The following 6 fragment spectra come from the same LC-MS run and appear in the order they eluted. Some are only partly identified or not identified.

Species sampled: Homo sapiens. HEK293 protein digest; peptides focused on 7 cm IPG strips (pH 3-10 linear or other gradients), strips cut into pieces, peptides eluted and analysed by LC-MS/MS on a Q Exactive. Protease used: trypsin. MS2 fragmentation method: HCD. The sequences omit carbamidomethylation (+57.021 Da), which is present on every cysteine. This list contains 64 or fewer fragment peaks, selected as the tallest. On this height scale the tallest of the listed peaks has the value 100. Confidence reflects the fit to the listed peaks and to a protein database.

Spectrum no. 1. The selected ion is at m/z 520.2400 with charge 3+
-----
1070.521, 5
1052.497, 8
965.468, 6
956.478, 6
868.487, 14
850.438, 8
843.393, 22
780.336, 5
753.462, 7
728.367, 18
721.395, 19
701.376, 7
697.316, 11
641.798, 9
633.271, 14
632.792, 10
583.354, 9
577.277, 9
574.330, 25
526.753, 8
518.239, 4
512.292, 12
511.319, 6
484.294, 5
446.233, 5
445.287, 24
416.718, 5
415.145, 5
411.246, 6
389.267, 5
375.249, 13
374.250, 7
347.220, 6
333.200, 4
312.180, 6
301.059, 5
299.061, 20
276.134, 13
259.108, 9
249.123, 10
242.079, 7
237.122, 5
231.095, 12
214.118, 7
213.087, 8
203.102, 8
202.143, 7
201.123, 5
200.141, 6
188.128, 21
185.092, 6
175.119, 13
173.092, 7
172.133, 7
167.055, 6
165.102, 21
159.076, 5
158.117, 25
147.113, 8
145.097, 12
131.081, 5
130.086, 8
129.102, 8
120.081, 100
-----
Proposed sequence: FQETSDEFEAARK at M+1
Certainty: 0.90
Other candidates: none
Fragment assignments: 120.081 imm F; 574.330 y5; 445.287 y4; 721.395 y6; 276.134 b2; 231.095 internal-ET; 632.792 y11-H2O++; 641.798 y11++; 259.108 b2-NH3; 577.277 y10++; 130.086 y1-NH3; 203.102 internal-ET-CO; 850.438 y7; 1052.497 y9; 213.087 internal-ET-H2O; 129.102 y1-H2O; 147.113 y1; 526.753 y9++; 374.250 y3; 965.468 y8; 416.718 y7-H2O++; 518.239 y9-NH3++

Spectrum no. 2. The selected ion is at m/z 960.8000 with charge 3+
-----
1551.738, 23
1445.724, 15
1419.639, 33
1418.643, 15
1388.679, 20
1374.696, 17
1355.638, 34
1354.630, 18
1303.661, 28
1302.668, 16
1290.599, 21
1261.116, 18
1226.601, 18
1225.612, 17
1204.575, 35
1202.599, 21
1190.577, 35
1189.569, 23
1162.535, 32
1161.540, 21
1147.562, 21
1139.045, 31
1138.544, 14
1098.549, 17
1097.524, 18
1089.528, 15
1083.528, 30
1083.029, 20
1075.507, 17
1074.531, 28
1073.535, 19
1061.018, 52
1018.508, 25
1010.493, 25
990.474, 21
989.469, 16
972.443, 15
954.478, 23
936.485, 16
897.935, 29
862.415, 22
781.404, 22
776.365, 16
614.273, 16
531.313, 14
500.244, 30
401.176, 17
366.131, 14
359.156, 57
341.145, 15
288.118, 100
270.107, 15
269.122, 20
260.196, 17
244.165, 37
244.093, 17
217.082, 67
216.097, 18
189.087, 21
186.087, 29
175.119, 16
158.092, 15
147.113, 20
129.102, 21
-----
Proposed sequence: SEAALDQEQITAAYSVEHNQLEAHPK at M+1
Certainty: 0.90
Other candidates: none
Fragment assignments: 288.118 b3; 217.082 b2; 359.156 b4; 244.165 y2; 1204.575 y21++; 1139.045 y20-NH3++ isotope; 1083.528 y19++ isotope; 897.935 y16++; 1074.531 y19-NH3++; 1018.508 y18++; 954.478 y17++; 1551.738 y13; 1202.599 y10; 129.102 y1-H2O; 189.087 a2; 1083.029 y19++; 1388.679 y12; 147.113 y1; 1073.535 y9; 1261.116 y22++; 216.097 internal-DQ-CO; 244.093 internal-DQ; 936.485 y8; 341.145 b4-H2O; 270.107 b3-H2O; 1138.544 y20-NH3++

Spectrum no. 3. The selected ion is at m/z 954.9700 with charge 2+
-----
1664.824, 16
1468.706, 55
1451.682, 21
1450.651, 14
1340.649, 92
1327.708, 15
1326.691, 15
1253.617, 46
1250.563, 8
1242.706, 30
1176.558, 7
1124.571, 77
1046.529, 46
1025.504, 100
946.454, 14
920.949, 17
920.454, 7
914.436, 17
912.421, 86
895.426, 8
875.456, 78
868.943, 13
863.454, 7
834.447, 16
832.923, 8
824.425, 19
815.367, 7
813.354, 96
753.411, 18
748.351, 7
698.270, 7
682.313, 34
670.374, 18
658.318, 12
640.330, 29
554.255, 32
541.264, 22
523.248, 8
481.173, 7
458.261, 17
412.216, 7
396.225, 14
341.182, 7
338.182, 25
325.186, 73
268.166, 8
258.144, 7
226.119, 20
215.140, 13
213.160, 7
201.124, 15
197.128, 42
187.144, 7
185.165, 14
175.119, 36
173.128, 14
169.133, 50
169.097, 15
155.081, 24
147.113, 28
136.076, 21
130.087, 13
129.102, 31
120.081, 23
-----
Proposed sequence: ATAPVQSEVLVMQSEYR at M+1
Certainty: 0.90
Other candidates: none
Fragment assignments: 1025.504 y8; 813.354 y6; 1340.649 y11; 912.421 y7; 1124.571 y9; 325.186 internal-PVQ; 1468.706 y12; 169.133 internal-PV-CO; 1253.617 y10; 197.128 internal-PV; 175.119 y1; 682.313 y5; 554.255 y4; 640.330 internal-PVQSEV; 338.182 y2; 155.081 b2-H2O; 541.264 internal-PVQSE; 136.076 imm Y; 1451.682 y12-NH3; 226.119 b3-H2O; 1664.824 y14; 169.097 internal-AP; 396.225 internal-APVQ; 185.165 internal-VL-CO; 832.923 y14++; 268.166 internal-APV; 412.216 internal-PVQS; 213.160 internal-VL; 341.182 b4

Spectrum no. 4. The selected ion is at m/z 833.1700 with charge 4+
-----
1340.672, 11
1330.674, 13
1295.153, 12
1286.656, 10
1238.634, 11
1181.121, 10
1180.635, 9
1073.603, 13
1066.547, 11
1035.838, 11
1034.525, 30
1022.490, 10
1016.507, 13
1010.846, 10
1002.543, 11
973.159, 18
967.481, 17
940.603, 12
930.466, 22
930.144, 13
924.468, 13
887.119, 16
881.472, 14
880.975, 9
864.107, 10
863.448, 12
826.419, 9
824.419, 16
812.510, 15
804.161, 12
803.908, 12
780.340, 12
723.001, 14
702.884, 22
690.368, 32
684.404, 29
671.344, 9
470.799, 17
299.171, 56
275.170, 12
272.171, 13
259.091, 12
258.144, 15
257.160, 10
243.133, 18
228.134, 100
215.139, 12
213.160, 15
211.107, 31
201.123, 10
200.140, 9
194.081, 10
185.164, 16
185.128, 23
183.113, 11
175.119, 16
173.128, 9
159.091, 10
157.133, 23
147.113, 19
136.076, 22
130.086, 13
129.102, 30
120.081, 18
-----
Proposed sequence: VQALEEANNDLEN[+0.9840]KIQDWYDKKGPAAIQK
Certainty: 0.35
Other candidates: VQALEEANN[+0.9840]DLENKIQDWYDKKGPAAIQK - 0.30; VQALEEAN[+0.9840]NDLENKIQDWYDKKGPAAIQK - 0.25
The doubt is over which residue is modified.
Fragment assignments, taking the likeliest candidate: 228.134 b2; 299.171 b3; 211.107 b2-NH3; 129.102 y1-H2O; 684.404 y7; 185.128 internal-AL; 157.133 internal-AL-CO; 136.076 imm Y; 930.466 y24+++; 702.884 y12++; 147.113 y1; 243.133 internal-LE; 470.799 y9++; 824.419 y14++; 258.144 y2-NH3; 812.510 y8; 881.472 y15++ isotope; 1330.674 y23++; 130.086 y1-NH3; 215.139 internal-LE-CO; 275.170 y2; 259.091 internal-EE; 940.603 y9; 1295.153 y22++; 1002.543 y17++; 1181.121 y20++; 159.091 imm W; 1286.656 y22-NH3++; 257.160 y5-NH3++; 880.975 y15++; 200.140 a2

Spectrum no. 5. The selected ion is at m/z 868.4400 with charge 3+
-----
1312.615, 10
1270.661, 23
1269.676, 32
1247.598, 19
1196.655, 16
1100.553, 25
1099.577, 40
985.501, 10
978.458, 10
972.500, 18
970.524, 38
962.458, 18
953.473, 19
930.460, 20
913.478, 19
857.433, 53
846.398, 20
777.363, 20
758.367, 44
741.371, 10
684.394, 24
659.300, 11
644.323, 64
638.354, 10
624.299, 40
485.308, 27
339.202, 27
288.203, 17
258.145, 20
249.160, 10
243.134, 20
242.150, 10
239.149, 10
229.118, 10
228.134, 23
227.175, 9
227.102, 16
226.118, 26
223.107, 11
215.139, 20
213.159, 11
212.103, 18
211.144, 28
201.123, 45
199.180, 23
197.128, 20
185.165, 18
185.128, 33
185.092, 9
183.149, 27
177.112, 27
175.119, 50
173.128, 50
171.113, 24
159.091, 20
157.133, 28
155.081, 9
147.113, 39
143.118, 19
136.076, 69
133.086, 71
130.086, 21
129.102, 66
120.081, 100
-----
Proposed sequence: SSGTASSVAFTPLQGLEIVNPQ[+0.9840]AAEK
Certainty: 0.90
Other candidates: none
Fragment assignments: 120.081 imm F; 129.102 y1-H2O; 644.323 y6; 857.433 y8; 758.367 y7; 1099.577 y10; 147.113 y1; 970.524 y9; 1269.676 y12; 339.202 internal-PLQ; 130.086 y1-NH3; 258.145 y2-H2O; 659.300 b8-H2O; 978.458 b11-H2O; 638.354 internal-PLQGLE

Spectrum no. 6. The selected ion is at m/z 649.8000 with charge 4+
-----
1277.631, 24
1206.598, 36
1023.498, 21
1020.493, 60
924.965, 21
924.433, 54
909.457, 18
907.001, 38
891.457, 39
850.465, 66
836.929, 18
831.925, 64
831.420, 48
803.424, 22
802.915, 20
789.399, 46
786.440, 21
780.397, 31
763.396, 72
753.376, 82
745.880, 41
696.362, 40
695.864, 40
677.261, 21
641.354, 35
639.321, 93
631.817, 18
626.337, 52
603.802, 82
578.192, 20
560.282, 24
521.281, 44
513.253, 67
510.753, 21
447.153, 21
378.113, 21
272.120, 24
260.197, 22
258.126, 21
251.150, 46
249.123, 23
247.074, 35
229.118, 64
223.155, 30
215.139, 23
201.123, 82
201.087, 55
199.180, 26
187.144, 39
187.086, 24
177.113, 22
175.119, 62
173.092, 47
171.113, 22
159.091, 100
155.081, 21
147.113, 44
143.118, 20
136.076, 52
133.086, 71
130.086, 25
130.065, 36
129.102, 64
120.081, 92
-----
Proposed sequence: AEMDMVAWGVDLASVEQHINSHR at M+1
Certainty: 0.90
Other candidates: none
Fragment assignments: 159.091 imm W; 639.321 y11++; 201.123 internal-DL-CO; 603.802 y10++; 753.376 y13++; 763.396 y6; 513.253 y4; 831.925 y15++ isotope; 229.118 internal-DL; 175.119 y1; 1020.493 y8; 201.087 b2; 626.337 y5; 831.420 y15++; 173.092 a2; 251.150 internal-HI; 696.362 y12++ isotope; 695.864 y12++; 891.457 y7; 1206.598 y10; 247.074 internal-MD; 223.155 internal-HI-CO; 560.282 y9++; 1277.631 y11; 171.113 internal-VA; 803.424 y14++ isotope; 677.261 b6; 447.153 b4; 378.113 internal-MDM; 510.753 y8++; 258.126 internal-AW; 143.118 internal-VA-CO; 578.192 b5; 802.915 y14++